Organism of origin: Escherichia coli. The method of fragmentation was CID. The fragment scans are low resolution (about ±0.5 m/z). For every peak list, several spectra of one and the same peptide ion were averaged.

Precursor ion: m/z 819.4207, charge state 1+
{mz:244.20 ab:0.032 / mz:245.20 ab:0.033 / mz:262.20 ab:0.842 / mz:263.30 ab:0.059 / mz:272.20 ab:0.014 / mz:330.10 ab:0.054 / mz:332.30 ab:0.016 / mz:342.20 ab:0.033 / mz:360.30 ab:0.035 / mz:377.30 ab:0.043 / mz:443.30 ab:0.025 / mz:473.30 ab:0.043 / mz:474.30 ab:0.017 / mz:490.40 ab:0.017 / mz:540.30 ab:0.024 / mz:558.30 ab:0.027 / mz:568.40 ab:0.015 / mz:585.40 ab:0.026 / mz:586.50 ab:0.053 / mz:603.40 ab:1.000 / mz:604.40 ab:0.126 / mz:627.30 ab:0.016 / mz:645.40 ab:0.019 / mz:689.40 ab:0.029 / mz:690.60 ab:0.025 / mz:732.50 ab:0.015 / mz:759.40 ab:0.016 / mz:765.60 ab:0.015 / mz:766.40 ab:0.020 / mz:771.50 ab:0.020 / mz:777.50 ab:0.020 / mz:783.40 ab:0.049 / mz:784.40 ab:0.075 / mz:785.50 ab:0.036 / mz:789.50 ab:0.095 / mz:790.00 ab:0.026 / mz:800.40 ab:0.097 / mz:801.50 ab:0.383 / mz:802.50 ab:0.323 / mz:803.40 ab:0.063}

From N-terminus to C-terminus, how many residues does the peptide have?
The peptide is 7 residues long.

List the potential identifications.
* SELLDSR	0.99

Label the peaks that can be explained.
603.40 -> y5 | 262.20 -> y2 | 801.50 -> precursor-H2O | 604.40 -> y5+i | 540.30 -> b5-H2O

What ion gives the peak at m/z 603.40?
The annotation at m/z 603.40 is y5, which stands for the last 5 residues (LLDSR), charge 1+.

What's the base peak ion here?
The annotation at m/z 603.40 is y5, which stands for the last 5 residues (LLDSR), charge 1+.